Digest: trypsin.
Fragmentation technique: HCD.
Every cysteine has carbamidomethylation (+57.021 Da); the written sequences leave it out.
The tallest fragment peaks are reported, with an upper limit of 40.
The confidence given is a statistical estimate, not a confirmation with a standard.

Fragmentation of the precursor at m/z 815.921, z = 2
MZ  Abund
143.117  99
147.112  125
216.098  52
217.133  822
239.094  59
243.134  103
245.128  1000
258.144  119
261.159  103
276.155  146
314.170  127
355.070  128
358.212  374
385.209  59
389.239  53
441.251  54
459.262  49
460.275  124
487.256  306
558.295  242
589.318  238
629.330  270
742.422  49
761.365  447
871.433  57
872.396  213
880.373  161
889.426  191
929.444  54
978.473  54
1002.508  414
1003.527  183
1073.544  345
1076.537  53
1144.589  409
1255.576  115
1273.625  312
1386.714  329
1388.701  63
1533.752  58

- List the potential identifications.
  #1 PFLEAALQGDEALEK [confident, 99%]

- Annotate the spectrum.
  245.128	b2
217.133	a2
761.365	y7
1002.508	y9
1144.589	y11
358.212	b3
1073.544	y10
1386.714	y13
1273.625	y12
487.256	b4
629.330	b6
558.295	b5
589.318	y5
872.396	y8-NH3
889.426	y8
276.155	y2
314.170	internal LEA
147.112	y1
460.275	y4
258.144	y2-H2O
261.159	internal FL
243.134	internal LE
385.209	internal LEAA
389.239	y3
742.422	b7
459.262	a4

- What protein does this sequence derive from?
  Isopentenyl-diphosphate delta-isomerase (fni, Q6MMK2, Bdellovibrio bacteriovorus), residues 302 to 316.

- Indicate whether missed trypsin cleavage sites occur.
  Missed sites: 0.

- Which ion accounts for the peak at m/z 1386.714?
  The peak at m/z 1386.714 belongs to y13, i.e. the last 13 residues (LEAALQGDEALEK), charge 1+.

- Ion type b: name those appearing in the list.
  b2, b3, b4, b5, b6 and b7.